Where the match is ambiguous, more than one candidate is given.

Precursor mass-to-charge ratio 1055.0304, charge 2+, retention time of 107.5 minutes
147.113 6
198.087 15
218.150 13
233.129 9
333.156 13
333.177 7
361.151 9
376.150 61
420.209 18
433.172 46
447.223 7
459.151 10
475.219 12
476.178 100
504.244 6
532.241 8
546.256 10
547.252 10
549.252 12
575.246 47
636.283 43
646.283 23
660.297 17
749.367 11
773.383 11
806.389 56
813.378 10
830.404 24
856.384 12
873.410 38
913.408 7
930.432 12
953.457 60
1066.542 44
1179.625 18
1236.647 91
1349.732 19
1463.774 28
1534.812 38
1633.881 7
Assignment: [Carbamyl]-GPYDVANLGLLFGLSESDAK
Reliability: 99%
Formula: C94H145N23O32
Calculated mass: 2108.0426 Da
Protein: Ribonuclease P protein subunit p30 (RPP30, P78346)
Residues: 199-218
Protein's organism: Homo sapiens
Observed mass: 2108.046 Da
Order not shown by the fragments: G1-P2
Peak assignments:
- b4, 476.178
- y12, 1236.647
- int. PYD, 376.150
- y9, 953.457
- y8, 806.389
- b5, 575.246
- y10, 1066.542
- y6, 636.283
- y15, 1534.812
- b8, 873.410
- y14, 1463.774
- b6, 646.283
- y13, 1349.732
- y4, 420.209
- y11, 1179.625
- int. PYDVAN, 660.297
- b2, 198.087
- y2, 218.150
- a3, 333.156
- b8-NH3, 856.384
- int. PYDV, 475.219
- b9, 930.432
- y5, 549.252
- y7, 749.367
- a5, 547.252
- int. PYDVA, 546.256
- b3, 361.151
- y16, 1633.881
- y3, 333.177
- b9-NH3, 913.408
- y1, 147.113

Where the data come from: Derived from Homo sapiens. Sample details: material: bladder tissue; method: LC-MS/MS, Q Exactive HF. Proteins were subjected to digestion with trypsin. Method used for fragmentation: HCD.